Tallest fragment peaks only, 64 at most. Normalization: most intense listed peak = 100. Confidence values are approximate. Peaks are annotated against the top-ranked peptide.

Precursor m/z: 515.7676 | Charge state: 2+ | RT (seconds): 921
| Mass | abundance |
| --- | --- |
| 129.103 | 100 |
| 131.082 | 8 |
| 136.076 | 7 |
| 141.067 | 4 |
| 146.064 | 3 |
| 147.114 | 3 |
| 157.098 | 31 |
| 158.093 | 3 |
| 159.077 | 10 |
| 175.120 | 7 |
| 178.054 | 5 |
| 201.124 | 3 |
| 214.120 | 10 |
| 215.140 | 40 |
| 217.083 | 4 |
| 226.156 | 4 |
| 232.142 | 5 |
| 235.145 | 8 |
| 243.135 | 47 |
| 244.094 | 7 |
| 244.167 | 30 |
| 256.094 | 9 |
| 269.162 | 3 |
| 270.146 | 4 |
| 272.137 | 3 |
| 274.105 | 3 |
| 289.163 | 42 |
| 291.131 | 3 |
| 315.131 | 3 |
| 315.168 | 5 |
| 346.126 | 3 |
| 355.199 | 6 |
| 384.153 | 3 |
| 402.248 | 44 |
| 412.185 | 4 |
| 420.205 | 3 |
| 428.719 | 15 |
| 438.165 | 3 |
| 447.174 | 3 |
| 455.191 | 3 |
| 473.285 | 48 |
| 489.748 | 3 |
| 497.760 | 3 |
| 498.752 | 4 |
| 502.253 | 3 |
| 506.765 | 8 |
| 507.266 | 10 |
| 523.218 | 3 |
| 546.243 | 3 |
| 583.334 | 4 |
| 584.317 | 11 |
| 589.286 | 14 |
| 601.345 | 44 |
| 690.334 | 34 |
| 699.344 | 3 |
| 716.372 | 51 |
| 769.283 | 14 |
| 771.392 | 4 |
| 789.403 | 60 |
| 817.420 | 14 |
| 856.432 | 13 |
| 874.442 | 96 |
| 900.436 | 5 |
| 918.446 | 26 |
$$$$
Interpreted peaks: 129.103 a2; 131.082 internal-GT-CO; 141.067 internal-GT-H2O; 157.098 b2; 158.093 y1-NH3; 159.077 internal-GT; 175.120 y1; 214.120 b3; 217.083 internal-TD; 232.142 y2; 244.094 internal-DQ; 256.094 internal-GTD-H2O; 272.137 y3-NH3; 274.105 internal-GTD; 289.163 y3; 315.131 internal-DQA; 315.168 b4; 402.248 y4; 412.185 b5-H2O; 428.719 y9-H2O++; 473.285 y5; 506.765 prec-H2O++; 507.266 prec-H2O++ iso1; 584.317 y6-NH3; 601.345 y6; 699.344 y7-NH3; 716.372 y7; 817.420 y8; 874.442 y9
Sequence: GVGTDQALGGR (very strong, 99%)
Mass error: +0.3 ppm
Explained intensity: 61%
Bond coverage: 9 of 10
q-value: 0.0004
Protein: Nitrite:nitrate oxidoreductase subunit alpha (narG, A0A6G7GLI3)
Position in protein: 255-265
Protein's organism: Kuenenia stuttgartiensis
Order not fixed by the main ion series: G1-V2

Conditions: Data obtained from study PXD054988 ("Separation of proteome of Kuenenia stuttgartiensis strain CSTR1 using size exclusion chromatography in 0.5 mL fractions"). The sample was sourced from Candidatus Kuenenia stuttgartensis. The sample: run type: fraction series; strain: CSTR1; material: cell extract; extract: size exclusion fraction F4 (0.5 mL); fraction: F4. Enzyme used for proteolysis: trypsin. Instrument and fragmentation method: Orbitrap Fusion, HCD.